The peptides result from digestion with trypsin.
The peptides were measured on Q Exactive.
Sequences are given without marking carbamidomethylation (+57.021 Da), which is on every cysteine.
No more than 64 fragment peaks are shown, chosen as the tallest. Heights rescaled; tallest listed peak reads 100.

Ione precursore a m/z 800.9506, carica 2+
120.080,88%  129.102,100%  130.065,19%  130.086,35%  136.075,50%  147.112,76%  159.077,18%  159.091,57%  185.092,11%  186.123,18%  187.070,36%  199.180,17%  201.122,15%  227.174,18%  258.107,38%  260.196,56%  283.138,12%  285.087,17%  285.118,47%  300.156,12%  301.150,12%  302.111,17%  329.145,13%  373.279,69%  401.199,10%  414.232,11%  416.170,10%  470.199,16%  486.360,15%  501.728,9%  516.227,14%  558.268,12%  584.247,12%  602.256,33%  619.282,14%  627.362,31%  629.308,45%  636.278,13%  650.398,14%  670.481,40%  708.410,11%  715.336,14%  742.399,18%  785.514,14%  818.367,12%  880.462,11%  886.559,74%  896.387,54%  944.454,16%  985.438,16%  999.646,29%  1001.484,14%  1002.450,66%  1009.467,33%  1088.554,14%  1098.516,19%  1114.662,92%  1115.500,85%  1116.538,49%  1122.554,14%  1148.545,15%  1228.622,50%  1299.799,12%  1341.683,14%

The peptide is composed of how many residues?
The peptide is 14 residues long.

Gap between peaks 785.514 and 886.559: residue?
The spacing comes out at 101.045. That corresponds to threonine (T), residue mass 101.048.

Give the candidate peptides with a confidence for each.
WDGKDITDALILIK
Certainty: 0.99
Lower-ranked matches: none

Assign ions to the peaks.
y1-H2O+	129.102
y10+	1114.662
y1+	147.112
y8+	886.559
y3+	373.279
b9+	1002.450
imm W	159.091
y2+	260.196
b11+	1228.622
y6+	670.481
internal DA	187.070
y1-NH3+	130.086
b5+	602.256
y9+	999.646
b10-NH3+	1098.516
internal GK	186.123
internal DA-CO	159.077
internal LI	227.174
internal LI-CO	199.180
b2+	302.111
b9-NH3+	985.438
b4-NH3+	470.199
y4+	486.360
y12++	650.398
b6+	715.336
y7+	785.514
b12+	1341.683
y12+	1299.799
internal DGK	301.150
internal DAL	300.156
b10++	558.268
b5-H2O+	584.247
internal GKDI	414.232
internal ITDA	401.199
b9++	501.728

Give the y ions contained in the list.
y1, y2, y3, y4, y6, y7, y8, y9, y10 and y12.

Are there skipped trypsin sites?
n = 1; after K4.

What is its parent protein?
Aconitate hydratase, mitochondrial (MEDL_32490, A0A8S3SJQ9), residues 501 to 514.